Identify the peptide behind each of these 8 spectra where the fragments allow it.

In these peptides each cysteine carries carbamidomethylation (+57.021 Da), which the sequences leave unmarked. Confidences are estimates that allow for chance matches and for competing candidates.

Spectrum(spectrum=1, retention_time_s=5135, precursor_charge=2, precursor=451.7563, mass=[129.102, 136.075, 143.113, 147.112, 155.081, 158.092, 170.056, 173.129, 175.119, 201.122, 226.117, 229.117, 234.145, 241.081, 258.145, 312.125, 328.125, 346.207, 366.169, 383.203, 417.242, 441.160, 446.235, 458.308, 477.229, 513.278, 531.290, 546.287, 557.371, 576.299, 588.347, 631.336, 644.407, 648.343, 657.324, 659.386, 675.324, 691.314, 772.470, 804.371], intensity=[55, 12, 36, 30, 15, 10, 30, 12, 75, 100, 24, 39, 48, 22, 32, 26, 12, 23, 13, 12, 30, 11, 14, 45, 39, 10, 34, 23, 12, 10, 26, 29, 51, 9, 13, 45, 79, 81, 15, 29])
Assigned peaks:
* 175.12 = y_1 +R
* 458.31 = y_4 +VAI
* 557.37 = y_5 +V
* 644.41 = y_6 +S
* 772.47 = y_8 +GA
* 158.09 = y_1-NH3
* 170.06 = b_2-H2O
* 328.13 = b_4-H2O
* 258.15 = int(ASV)
Suggested sequence: (carb)-SGASVVAIR
Conf.: 90%
Precursor error: -0.1 ppm
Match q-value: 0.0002
Protein: Heterochromatin protein 1-binding protein 3 (HP1BP3, Q5SSJ5)

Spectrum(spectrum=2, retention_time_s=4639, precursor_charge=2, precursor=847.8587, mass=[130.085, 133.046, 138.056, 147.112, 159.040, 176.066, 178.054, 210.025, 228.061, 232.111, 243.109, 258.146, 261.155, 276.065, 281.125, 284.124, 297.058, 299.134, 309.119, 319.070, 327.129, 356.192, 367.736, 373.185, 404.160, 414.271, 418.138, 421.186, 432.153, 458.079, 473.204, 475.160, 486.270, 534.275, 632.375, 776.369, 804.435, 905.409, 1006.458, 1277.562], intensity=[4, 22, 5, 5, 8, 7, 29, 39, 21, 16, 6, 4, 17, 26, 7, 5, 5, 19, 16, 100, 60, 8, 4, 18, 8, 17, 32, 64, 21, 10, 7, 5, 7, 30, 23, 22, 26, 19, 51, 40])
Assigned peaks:
* 147.11 = y_1 +K
* 261.16 = y_2 +N
* 421.19 = y_3 +C
* 534.28 = y_4 +I
* 776.37 = y_6 +NQ
* 905.41 = y_7 +E
* 1006.46 = y_8 +T
* 1277.56 = y_11 +GDV
* 159.04 = b_1 +(carb)-D
* 319.07 = b_2 +C
* 418.14 = b_3 +V
* 475.16 = b_4 +G
* 130.09 = y_1-NH3
* 404.16 = y_3-NH3
* 243.11 = int(NQ)
* 356.19 = int(NQI)
* 432.15 = int(CVGD)
Suggested sequence: (carb)-DCVGDVTENQICNK
Conf.: 90%
Precursor error: -0.4 ppm
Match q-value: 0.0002
Protein: Thrombospondin-1 (THBS1, P07996)

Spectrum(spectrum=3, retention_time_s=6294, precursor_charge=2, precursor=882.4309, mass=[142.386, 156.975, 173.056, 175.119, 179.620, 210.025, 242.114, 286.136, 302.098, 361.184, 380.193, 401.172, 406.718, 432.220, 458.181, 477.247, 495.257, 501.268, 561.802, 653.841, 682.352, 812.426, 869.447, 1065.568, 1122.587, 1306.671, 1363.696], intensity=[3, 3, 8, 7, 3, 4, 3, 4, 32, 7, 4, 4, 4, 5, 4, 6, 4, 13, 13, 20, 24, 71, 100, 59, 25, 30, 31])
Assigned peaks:
* 175.12 = y_1 +R
* 361.18 = y_3 +GE
* 432.22 = y_4 +A
* 812.43 = y_8
* 869.45 = y_9 +G
* 1065.57 = y_11 +PV
* 1122.59 = y_12 +G
* 561.80 = y_12^2+
* 1306.67 = y_14 +PS
* 653.84 = y_14^2+
* 1363.70 = y_15 +G
* 682.35 = y_15^2+
* 173.06 = b_2 +DG
* 302.10 = b_3 +E
* 242.11 = int(GPS)
* 495.26 = int(PSGPVG)
Suggested sequence: DGEVGPSGPVGPP(ox)GLAGER
Conf.: 70%

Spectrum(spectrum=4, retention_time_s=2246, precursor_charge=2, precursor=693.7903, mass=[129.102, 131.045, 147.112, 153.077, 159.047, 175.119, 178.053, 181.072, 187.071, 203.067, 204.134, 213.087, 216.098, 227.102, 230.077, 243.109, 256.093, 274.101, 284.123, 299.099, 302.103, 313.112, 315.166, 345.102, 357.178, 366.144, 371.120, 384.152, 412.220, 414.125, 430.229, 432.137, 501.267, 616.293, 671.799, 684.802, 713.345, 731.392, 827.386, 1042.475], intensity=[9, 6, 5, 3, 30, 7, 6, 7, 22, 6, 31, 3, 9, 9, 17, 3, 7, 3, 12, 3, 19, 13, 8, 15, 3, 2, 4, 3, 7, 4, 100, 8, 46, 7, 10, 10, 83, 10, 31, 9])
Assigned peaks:
* 147.11 = y_1 +K
* 204.13 = y_2 +G
* 430.23 = y_4 +PE
* 501.27 = y_5 +A
* 616.29 = y_6 +D
* 713.35 = y_7 +P
* 357.18 = y_7^2+
* 827.39 = y_8 +N
* 1042.48 = y_10 +SQ
* 230.08 = b_2 +(carb)-DA
* 345.10 = b_3 +D
* 432.14 = b_4 +S
* 129.10 = y_1-H2O
* 315.17 = y_3-H2O
* 412.22 = y_4-H2O
* 414.13 = b_4-H2O
* 131.05 = a_1
* 187.07 = int(AD)
* 203.07 = int(DS)
* 213.09 = int(PD)
* 216.10 = int(SQ)
* 227.10 = int(PE)
* 243.11 = int(QN)
* 256.09 = int(ADS-H2O)
* 274.10 = int(ADS)
* 284.12 = int(PDA)
Suggested sequence: (carb)-DADSQNPDAPEGK
Conf.: 85%
Precursor error: -2.5 ppm
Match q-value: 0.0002
Protein: Coatomer subunit alpha (COPA, P53621)

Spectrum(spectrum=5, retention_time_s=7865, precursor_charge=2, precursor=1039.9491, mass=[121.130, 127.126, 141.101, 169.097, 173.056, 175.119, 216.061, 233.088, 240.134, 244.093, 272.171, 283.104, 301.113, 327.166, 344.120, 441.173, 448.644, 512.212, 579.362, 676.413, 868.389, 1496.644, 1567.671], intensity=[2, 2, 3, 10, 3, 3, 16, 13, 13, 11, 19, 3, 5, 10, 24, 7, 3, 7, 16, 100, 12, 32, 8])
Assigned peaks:
* 175.12 = y_1 +R
* 272.17 = y_2 +P
* 579.36 = y_5 +PPL
* 676.41 = y_6 +P
* 1496.64 = y_14
* 1567.67 = y_15 +A
* 868.39 = y_17^2+ +PA
* 216.06 = b_2 +(carb)-GD
* 344.12 = b_3 +Q
* 441.17 = b_4 +P
* 512.21 = b_5 +A
* 141.10 = int(PA-CO)
* 169.10 = int(PA)
* 173.06 = int(GD)
* 240.13 = int(PAA)
* 244.09 = int(DQ)
* 327.17 = int(PAAS)
Suggested sequence: (carb)-GDQPAASGDSDDDEPPPLPR
Conf.: 35%

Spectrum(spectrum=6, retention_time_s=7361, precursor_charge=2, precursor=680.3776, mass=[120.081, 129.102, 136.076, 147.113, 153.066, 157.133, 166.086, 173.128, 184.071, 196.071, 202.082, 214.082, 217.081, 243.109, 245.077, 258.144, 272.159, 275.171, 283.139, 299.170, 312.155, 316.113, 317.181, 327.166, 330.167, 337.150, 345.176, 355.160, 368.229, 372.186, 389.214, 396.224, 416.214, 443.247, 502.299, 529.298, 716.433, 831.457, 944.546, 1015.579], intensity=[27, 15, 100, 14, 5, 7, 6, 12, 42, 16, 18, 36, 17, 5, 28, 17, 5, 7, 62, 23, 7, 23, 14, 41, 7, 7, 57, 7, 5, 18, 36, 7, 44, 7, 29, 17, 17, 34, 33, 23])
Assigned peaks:
* 147.11 = y_1 +K
* 275.17 = y_2 +Q
* 389.21 = y_3 +N
* 502.30 = y_4 +I
* 716.43 = y_6 +TI
* 831.46 = y_7 +D
* 944.55 = y_8 +I
* 1015.58 = y_9 +A
* 345.18 = b_3 +(carb)-TSI
* 416.21 = b_4 +A
* 529.30 = b_5 +I
* 129.10 = y_1-H2O
* 258.14 = y_2-NH3
* 372.19 = y_3-NH3
* 214.08 = b_2-H2O
* 327.17 = b_3-H2O
* 317.18 = a_3
* 217.08 = int(DT)
* 243.11 = int(NQ)
* 272.16 = int(SIA)
* 312.16 = int(IDT-H2O)
* 330.17 = int(IDT)
* 443.25 = int(IDTI)
Suggested sequence: (carb)-TSIAIDTIINQK
Conf.: 90%
Precursor error: +0.1 ppm
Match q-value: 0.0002
Protein: ATP synthase F(1) complex subunit alpha, mitochondrial (ATP5F1A, P25705)

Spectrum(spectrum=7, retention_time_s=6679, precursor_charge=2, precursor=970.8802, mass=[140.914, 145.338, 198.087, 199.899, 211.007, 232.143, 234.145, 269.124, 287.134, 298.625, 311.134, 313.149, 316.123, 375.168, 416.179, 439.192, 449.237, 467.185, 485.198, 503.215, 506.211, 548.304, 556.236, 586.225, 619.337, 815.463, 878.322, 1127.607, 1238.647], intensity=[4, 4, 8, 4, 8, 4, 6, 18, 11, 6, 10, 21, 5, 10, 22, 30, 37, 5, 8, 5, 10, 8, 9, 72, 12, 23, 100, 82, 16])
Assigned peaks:
* 232.14 = y_2 +GR
* 506.21 = y_4 +CN
* 878.32 = y_7 +PCD
* 287.13 = b_3 +(carb)-ATA
* 416.18 = b_4 +E
* 503.22 = b_5 +S
* 198.09 = b_2-H2O
* 269.12 = b_3-H2O
* 485.20 = b_5-H2O
* 556.24 = b_6-H2O
Suggested sequence: (carb)-ATAESASECLPCDCNGR
Conf.: 40%

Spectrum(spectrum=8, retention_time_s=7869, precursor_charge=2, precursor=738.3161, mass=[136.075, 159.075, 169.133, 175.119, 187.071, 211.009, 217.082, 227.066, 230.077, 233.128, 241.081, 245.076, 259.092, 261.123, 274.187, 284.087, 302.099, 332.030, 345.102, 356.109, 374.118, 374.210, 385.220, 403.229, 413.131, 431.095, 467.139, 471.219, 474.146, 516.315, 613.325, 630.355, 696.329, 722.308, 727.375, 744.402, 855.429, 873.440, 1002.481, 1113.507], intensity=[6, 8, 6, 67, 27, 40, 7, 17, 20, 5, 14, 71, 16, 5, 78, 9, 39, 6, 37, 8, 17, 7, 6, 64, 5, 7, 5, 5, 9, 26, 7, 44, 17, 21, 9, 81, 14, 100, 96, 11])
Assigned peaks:
* 175.12 = y_1 +R
* 274.19 = y_2 +V
* 403.23 = y_3 +E
* 516.32 = y_4 +L
* 630.36 = y_5 +N
* 744.40 = y_6 +N
* 873.44 = y_7 +E
* 1002.48 = y_8 +E
* 230.08 = b_2 +(carb)-GE
* 345.10 = b_3 +D
* 474.15 = b_4 +E
* 385.22 = y_3-H2O
* 613.33 = y_5-NH3
* 727.38 = y_6-NH3
* 855.43 = y_7-H2O
* 1113.51 = y_9-H2O
* 217.08 = int(ED-CO)
* 227.07 = int(ED-H2O)
* 241.08 = int(EE-H2O)
* 245.08 = int(ED)
* 259.09 = int(EE)
* 356.11 = int(EDE-H2O)
* 374.12 = int(EDE)
* 471.22 = int(ENNL)
Suggested sequence: (carb)-GEDEEENNLEVR
Conf.: 90%
Precursor error: +0.3 ppm
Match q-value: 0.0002
Protein: Dolichyl-diphosphooligosaccharide--protein glycosyltransferase subunit 1 (RPN1, P04843)

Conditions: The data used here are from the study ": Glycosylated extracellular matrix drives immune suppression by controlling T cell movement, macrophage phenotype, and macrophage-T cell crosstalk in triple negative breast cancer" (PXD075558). Sample from Homo sapiens. Digestion was done with trypsin. MS instrument: Q Exactive.